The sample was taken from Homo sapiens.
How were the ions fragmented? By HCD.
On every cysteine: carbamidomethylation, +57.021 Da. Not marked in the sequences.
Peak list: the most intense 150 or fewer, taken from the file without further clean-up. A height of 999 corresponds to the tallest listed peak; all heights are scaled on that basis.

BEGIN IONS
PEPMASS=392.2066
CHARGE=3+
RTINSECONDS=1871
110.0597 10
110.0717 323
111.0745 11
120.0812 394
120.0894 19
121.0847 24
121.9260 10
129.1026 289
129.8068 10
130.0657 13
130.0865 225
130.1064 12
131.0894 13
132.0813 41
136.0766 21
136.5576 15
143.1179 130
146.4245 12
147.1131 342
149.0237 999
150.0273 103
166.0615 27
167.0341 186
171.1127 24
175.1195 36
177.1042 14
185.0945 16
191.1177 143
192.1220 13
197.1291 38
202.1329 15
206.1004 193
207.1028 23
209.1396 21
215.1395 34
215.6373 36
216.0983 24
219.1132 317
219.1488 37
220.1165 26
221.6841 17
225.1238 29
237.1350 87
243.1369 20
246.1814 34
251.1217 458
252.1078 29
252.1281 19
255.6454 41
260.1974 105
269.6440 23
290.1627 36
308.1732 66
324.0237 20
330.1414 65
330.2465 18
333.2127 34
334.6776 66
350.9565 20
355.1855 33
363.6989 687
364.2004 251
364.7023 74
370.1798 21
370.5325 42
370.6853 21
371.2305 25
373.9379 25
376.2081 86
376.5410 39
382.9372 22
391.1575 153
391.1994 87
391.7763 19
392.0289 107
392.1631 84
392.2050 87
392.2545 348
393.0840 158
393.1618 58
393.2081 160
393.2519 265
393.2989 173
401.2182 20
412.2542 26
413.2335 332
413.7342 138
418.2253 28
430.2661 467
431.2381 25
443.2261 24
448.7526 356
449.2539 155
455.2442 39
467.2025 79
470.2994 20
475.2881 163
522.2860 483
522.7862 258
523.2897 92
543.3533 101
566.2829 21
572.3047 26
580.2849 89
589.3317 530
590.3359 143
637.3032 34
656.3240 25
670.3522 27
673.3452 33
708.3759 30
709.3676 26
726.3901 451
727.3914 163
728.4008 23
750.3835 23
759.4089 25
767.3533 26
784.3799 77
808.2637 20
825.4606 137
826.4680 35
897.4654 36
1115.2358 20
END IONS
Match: MFAVHNSQLK
Estimated probability: 99%
Close rivals: none
Modified residues: none; Elemental formula: C52H83N15O14S; Monoisotopic mass: 1173.5965 Da; Share of listed intensity explained: 60%; Backbone bonds with an ion: 8 of 9; Taxon: Homo sapiens; Precursor neutral mass: 1173.598 Da; Order not shown by the fragments: S7-Q8
Labelled peaks:
110.07  immonium H
111.07  immonium H isotope
120.08  immonium F
121.08  immonium F isotope
129.10  y1-H2O
130.09  y1-NH3
131.09  y1-NH3 isotope
143.12  int. AV-CO
147.11  y1
171.11  int. AV
191.12  int. FA-CO
192.12  int. FA-CO isotope
209.14  int. VH-CO
216.10  int. SQ
219.11  int. FA
220.12  int. FA isotope
237.14  int. VH
251.12  a2
252.11  int. HN
252.13  a2 isotope
260.20  y2
308.17  int. AVH
330.14  int. NSQ
355.19  y6-NH3++
363.70  y6++
364.20  y6++ isotope
364.70  y6++ 2nd isotope
371.23  y3-NH3
392.21  prec+++
413.23  y7++
413.73  y7++ isotope
443.23  int. NSQL
448.75  y8++
449.25  y8++ isotope
455.24  int. FAVH
467.20  int. HNSQ
475.29  y4
522.29  y9++
522.79  y9++ isotope
523.29  y9++ 2nd isotope
572.30  y5-NH3
589.33  y5
590.34  y5 isotope
708.38  y6-H2O
709.37  y6-NH3
726.39  y6
727.39  y6 isotope
728.40  y6 2nd isotope
825.46  y7
826.47  y7 isotope